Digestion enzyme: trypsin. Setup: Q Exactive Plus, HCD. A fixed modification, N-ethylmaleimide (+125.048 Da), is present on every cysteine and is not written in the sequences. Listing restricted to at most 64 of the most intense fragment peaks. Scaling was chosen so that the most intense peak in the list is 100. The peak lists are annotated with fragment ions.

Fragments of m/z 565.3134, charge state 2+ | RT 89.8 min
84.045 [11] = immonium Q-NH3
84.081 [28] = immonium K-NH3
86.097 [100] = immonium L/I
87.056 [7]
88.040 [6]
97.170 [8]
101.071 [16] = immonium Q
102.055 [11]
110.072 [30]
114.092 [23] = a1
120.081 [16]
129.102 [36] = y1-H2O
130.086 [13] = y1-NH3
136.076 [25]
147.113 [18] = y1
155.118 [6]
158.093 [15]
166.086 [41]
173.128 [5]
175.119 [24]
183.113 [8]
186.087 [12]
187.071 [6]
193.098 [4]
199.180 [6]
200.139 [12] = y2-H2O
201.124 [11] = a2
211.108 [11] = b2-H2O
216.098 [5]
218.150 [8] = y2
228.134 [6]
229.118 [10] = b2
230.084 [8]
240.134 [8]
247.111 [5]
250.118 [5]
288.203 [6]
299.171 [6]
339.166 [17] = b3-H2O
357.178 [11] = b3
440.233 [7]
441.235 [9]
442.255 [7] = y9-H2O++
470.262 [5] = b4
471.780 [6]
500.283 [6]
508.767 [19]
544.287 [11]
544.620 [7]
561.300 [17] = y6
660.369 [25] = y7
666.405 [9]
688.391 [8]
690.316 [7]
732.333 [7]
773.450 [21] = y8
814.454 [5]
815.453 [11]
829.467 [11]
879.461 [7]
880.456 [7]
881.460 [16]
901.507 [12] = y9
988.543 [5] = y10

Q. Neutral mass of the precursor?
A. Subtract 1.00728 from the m/z and multiply the result by 2: 1128.612 Da.

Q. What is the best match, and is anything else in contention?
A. (ac)-VSQLVSQAGAK
Confidence in the match: strong, 85%
Other candidates: something else (very weak, 15%)

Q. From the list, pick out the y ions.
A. y1, y2, y6, y7, y8, y9 and y10.